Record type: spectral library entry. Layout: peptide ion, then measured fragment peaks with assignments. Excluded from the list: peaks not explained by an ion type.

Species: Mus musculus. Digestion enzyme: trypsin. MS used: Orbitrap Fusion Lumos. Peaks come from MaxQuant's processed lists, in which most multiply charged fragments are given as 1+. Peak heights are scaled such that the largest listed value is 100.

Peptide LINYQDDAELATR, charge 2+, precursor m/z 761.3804
1295.583 ... 100 y11
1018.478 ... 77 y9
890.420 ... 69 y8
1181.541 ... 64 y10
199.180 ... 37 a2
341.217 ... 27 b3
250.118 ... 22 int NY-CO
227.175 ... 22 b2
775.394 ... 18 y7
1001.455 ... 14 y9-NH3
460.287 ... 11 y4
660.364 ... 10 y6
347.203 ... 9 y3
1278.567 ... 9 y11-NH3
278.113 ... 9 int NY
175.119 ... 7 y1
752.867 ... 6 precursor-NH3²⁺
589.329 ... 6 y5
276.166 ... 6 y2
406.172 ... 4 int NYQ
228.134 ... 4 int IN
1000.468 ... 3 y9-H2O
136.076 ... 3 imm(Y)
591.274 ... 3 y10²⁺
639.782 ... 3 y11-NH3²⁺
Certainty: secure, 99%